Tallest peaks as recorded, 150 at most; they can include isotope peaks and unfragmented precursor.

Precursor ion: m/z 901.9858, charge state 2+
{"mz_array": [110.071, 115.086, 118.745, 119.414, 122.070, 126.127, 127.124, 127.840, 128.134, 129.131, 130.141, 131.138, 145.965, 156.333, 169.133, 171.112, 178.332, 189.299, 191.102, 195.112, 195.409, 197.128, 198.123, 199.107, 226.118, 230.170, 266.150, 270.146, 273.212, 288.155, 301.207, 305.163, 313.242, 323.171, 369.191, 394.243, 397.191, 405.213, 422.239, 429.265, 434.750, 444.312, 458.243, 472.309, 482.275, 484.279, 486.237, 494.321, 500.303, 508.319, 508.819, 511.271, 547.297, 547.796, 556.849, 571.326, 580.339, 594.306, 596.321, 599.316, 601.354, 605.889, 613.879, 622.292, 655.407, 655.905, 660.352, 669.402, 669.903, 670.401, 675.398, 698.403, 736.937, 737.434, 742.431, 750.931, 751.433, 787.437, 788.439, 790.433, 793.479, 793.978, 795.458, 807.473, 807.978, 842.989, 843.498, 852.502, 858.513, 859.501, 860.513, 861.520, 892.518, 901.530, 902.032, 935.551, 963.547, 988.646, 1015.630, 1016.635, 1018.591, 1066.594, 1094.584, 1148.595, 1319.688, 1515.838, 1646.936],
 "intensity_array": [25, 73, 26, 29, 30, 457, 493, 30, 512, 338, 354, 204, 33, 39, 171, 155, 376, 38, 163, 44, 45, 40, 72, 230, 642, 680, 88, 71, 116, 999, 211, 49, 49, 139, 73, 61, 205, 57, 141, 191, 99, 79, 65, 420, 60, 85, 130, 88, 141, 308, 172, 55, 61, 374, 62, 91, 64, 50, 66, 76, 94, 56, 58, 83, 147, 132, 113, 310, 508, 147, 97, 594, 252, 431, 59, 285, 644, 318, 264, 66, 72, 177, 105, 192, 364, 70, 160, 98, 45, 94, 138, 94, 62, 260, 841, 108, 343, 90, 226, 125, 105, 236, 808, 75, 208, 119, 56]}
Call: GGK(+229.16)PEPPAMPQPVPTA - near certain
Modifications: a TMT 6/10/11-plex tag on K3
Chemical formula: C78[13C]4H132N19[15N]O23S
Calculated monoisotopic mass: 1801.9599 Da
Error: -1.6 ppm
Backbone bonds with an ion: 10 of 15
Protein match: Small ribosomal subunit protein uS3 (RPS3, P23396)
Location: 228-243
Observed mass: 1801.957 Da
Fragment matches: 288.155 y3, 1094.584 b9, 230.170 intact tag, 698.403 b5, 128.134 tag reporter, 127.124 tag reporter, 126.127 tag reporter, 472.309 b3, 547.796 b9^2, 130.141 tag reporter, 963.547 b8, 129.131 tag reporter, 1066.594 a9, 1319.688 b11, 397.191 int. PPAM, 131.138 tag reporter, 191.102 y2, 422.239 int. PQPV, 323.171 int. PQP, 660.352 b11^2, 935.551 a8, 795.458 b6, 266.150 int. PPA, 484.279 y5, 444.312 a3, 270.146 y3-H2O, 596.321 b10^2, 892.518 b7, 482.275 b8^2

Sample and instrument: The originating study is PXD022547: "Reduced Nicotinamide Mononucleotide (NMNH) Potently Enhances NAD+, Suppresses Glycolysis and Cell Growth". Sample source (organism): Homo sapiens. Proteins were proteolysed with trypsin. Spectra from Orbitrap Fusion Lumos, fragmentation method HCD.